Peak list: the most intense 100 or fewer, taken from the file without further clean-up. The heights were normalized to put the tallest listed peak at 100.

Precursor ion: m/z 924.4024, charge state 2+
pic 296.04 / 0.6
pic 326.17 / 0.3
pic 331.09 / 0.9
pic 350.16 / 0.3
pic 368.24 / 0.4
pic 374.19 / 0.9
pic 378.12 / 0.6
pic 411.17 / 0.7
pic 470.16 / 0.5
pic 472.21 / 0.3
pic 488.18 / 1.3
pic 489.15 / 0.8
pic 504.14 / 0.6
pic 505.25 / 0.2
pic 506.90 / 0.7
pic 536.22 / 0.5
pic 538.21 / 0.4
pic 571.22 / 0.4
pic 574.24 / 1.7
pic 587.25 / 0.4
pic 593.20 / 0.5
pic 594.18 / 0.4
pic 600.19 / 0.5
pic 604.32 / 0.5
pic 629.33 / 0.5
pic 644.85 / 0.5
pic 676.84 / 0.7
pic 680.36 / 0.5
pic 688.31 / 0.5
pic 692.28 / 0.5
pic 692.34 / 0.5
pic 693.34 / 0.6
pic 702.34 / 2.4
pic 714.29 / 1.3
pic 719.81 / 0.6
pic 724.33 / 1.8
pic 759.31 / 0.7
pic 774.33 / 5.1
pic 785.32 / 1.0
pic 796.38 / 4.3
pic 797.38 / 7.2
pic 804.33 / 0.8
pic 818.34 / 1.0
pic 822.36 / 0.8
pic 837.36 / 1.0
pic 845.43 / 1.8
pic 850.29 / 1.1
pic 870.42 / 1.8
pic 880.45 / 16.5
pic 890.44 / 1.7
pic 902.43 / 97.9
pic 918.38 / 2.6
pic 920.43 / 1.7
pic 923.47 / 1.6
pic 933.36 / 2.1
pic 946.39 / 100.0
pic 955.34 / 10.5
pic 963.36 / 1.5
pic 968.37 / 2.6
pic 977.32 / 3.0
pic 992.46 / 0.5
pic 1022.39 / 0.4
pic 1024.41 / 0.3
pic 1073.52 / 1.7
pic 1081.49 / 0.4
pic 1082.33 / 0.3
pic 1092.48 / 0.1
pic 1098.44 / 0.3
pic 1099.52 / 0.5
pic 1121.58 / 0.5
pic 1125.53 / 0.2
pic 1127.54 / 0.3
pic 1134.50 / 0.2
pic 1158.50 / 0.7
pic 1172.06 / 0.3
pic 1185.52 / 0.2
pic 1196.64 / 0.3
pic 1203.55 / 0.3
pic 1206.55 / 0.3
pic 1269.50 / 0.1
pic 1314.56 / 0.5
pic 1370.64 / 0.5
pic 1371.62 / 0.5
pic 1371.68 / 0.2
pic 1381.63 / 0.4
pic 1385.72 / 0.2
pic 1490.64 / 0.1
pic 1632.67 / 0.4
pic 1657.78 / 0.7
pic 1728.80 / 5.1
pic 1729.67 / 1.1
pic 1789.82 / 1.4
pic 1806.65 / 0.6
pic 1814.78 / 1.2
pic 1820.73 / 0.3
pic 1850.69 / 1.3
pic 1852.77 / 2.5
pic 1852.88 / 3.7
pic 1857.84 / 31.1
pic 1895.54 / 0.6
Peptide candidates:
1) SPYGFRHGASVNYDDY | tentative
Precursor neutral mass: 1846.790 Da
Labelled peaks:
mz,ion
902.43,b8
946.39,y8

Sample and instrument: Organism: Homo sapiens. Proteolytic enzyme: trypsin. MS instrument: timsTOF Pro. Where isotope peaks gave a fragment's charge, it was converted to its singly charged m/z.